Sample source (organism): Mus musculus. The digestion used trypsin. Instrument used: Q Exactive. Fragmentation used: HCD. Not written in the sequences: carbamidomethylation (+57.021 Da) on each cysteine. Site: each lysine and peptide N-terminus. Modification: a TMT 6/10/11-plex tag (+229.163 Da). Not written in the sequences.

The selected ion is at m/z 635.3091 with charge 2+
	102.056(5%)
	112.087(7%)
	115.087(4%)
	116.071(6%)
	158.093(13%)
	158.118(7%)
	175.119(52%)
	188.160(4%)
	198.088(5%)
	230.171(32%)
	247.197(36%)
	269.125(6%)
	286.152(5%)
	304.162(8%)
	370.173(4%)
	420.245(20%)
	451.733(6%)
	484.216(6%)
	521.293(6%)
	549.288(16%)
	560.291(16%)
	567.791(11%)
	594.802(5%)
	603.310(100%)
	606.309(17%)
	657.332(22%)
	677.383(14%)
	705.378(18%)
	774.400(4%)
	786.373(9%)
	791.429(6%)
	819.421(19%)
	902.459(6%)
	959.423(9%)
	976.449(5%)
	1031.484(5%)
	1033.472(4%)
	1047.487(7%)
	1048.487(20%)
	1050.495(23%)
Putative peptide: W(kyn)EGVNM(ox)ER
ID confidence: 90%
Competing matches: none close
PTMs: oxidation to kynurenine on W1 and oxidation on M6
Calculated mass: 1268.6022 Da
Mass error: +1.1 ppm
Explained intensity: 66%
Bonds covered: 7 of 7
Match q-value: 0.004
Protein: Electron transfer flavoprotein-ubiquinone oxidoreductase, mitochondrial (Etfdh, Q921G7)
Position in protein: 56-63
Assigned peaks:
102.056 → imm E
112.087 → imm R-NH3
158.093 → y_1-NH3
175.119 → y_1
230.171 → cleaved tag
286.152 → y_2-H2O
304.162 → y_2
420.245 → b_1
521.293 → a_2
549.288 → b_2
603.310 → parent-CH4SO^2+
606.309 → b_3
657.332 → y_6-CH4SO
677.383 → a_4
705.378 → b_4
786.373 → y_7-CH4SO
791.429 → a_5
819.421 → b_5
902.459 → b_6-CH4SO